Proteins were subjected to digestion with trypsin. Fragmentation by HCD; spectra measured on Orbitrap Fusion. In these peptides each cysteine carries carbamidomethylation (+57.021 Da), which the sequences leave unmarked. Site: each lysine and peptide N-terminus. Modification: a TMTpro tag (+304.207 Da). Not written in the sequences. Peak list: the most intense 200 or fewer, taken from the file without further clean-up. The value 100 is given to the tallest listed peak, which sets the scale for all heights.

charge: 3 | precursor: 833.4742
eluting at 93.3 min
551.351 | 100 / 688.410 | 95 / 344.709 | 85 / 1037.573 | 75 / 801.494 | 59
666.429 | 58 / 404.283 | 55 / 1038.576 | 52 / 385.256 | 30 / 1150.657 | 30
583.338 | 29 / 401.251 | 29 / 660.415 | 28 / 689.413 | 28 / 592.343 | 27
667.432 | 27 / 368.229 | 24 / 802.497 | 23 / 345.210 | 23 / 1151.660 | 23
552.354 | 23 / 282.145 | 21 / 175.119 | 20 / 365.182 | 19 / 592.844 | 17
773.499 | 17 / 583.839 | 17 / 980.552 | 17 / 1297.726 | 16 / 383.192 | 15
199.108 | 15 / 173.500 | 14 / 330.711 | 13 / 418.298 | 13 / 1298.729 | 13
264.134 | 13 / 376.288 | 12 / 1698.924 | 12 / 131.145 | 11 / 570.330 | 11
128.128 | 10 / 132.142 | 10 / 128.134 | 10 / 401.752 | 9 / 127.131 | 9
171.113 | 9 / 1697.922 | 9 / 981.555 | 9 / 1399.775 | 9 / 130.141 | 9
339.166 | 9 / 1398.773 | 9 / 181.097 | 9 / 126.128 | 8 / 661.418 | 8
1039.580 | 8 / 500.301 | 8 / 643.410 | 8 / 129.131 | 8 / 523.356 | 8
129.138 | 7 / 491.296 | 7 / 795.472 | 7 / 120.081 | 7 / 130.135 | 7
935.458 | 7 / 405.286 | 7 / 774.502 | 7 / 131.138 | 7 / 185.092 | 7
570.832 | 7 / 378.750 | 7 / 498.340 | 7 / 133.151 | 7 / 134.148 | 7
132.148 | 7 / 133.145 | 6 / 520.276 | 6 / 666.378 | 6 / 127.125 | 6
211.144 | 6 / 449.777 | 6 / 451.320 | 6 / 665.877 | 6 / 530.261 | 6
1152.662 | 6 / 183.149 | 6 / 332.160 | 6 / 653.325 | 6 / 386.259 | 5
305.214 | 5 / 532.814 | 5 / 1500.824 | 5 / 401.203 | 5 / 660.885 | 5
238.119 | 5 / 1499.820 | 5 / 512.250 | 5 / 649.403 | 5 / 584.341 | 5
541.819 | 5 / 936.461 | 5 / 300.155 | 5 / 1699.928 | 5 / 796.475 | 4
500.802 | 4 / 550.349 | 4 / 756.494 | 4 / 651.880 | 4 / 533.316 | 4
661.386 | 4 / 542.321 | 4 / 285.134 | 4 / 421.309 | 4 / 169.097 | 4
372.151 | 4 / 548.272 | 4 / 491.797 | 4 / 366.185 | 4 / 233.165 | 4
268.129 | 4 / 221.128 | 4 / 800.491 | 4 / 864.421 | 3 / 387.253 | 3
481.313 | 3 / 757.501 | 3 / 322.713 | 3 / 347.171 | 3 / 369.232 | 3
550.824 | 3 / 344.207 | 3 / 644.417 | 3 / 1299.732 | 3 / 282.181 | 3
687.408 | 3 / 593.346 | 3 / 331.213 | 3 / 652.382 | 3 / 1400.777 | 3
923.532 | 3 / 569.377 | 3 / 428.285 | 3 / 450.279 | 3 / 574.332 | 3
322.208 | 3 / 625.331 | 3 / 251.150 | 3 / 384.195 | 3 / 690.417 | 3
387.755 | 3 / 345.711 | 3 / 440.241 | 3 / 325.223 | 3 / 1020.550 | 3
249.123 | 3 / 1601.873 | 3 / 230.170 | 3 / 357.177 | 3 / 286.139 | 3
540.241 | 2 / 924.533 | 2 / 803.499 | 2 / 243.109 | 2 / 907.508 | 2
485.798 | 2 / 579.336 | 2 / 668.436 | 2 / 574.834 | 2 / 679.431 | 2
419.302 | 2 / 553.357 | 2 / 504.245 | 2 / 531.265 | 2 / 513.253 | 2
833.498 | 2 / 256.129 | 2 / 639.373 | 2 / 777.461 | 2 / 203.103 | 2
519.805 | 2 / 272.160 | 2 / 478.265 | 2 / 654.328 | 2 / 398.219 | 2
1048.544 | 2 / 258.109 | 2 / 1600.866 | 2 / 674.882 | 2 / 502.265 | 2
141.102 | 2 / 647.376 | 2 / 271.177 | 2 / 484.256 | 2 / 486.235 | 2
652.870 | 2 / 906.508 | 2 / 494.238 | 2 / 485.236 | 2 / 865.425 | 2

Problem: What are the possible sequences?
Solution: VFHLPTTTFIGGQEPALPLR
Assignment confidence: 0.99

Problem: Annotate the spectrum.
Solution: 175.119 is y1, 385.256 is y3, 498.340 is y4, 569.377 is y5, 666.429 is y6, 795.472 is y7, 923.532 is y8, 980.552 is y9, 1037.573 is y10, 1150.657 is y11, 1297.726 is y12, 1398.773 is y13, 1499.820 is y14, 1600.866 is y15, 1697.922 is y16, 404.283 is b1, 551.351 is b2, 688.410 is b3, 344.709 is b3++, 801.494 is b4, 401.251 is b4++, 449.777 is b5++, 500.301 is b6++, 550.824 is b7++, 674.882 is b9++, 271.177 is y2-NH3, 368.229 is y3-NH3, 481.313 is y4-NH3, 649.403 is y6-NH3, 777.461 is y7-H2O, 906.508 is y8-NH3, 1020.550 is y10-NH3, 491.296 is b6-H2O++, 541.819 is b7-H2O++, 592.343 is b8-H2O++, 665.877 is b9-H2O++, 376.288 is a1, 523.356 is a2, 660.415 is a3, 773.499 is a4, 141.102 is internal PA-CO, 169.097 is internal PA, 171.113 is internal IG, 181.097 is internal PT-H2O, 183.149 is internal LP-CO, 185.092 is internal TT-H2O, 199.108 is internal PT, 203.103 is internal TT, 211.144 is internal LP, 221.128 is internal TF-CO, 243.109 is internal GGQ, 249.123 is internal TF, 251.150 is internal HL, 258.109 is internal QE, 282.145 is internal PTT-H2O, 282.181 is internal PAL, 285.134 is internal FH, 300.155 is internal PTT, 372.151 is internal GGQE, 398.219 is internal FHL, 401.203 is internal PTTT, 548.272 is internal PTTTF, 120.081 is imm. F, 305.214 is intact tag, 126.128 is tag reporter, 127.125 is tag reporter, 127.131 is tag reporter, 128.128 is tag reporter, 128.134 is tag reporter, 129.131 is tag reporter, 129.138 is tag reporter, 130.135 is tag reporter, 130.141 is tag reporter, 131.138 is tag reporter, 131.145 is tag reporter, 132.142 is tag reporter, 132.148 is tag reporter, 133.145 is tag reporter, 133.151 is tag reporter, 134.148 is tag reporter, 345.210 is b3++ 13C, 345.711 is b3++ 13C2, 369.232 is y3-NH3 13C, 386.259 is y3 13C, 401.752 is b4++ 13C, 405.286 is b1 13C, 450.279 is b5++ 13C, 491.797 is b6-H2O++ 13C, 500.802 is b6++ 13C, 542.321 is b7-H2O++ 13C, 552.354 is b2 13C, 553.357 is b2 13C2, 592.844 is b8-H2O++ 13C, 593.346 is b8-H2O++ 13C2, 661.418 is a3 13C, 666.378 is b9-H2O++ 13C, 667.432 is y6 13C, 668.436 is y6 13C2, 689.413 is b3 13C, 690.417 is b3 13C2, 774.502 is a4 13C, 796.475 is y7 13C, 802.497 is b4 13C, 803.499 is b4 13C2, 924.533 is y8 13C, 981.555 is y9 13C, 1038.576 is y10 13C, 1039.580 is y10 13C2, 1151.660 is y11 13C, 1152.662 is y11 13C2, 1298.729 is y12 13C, 1299.732 is y12 13C2, 1399.775 is y13 13C, 1400.777 is y13 13C2, 1500.824 is y14 13C, 1601.873 is y15 13C, 1698.924 is y16 13C, 1699.928 is y16 13C2

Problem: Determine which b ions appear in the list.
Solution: b1, b2, b3, b4, b5, b6, b7 and b9.

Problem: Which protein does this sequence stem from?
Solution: 2-oxoglutarate dehydrogenase complex component E1 (Ogdh, Q5XI78), residues 185 to 204.

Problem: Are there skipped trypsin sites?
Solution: The peptide contains none.

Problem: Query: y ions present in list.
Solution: y1, y3, y4, y5, y6, y7, y8, y9, y10, y11, y12, y13, y14, y15 and y16.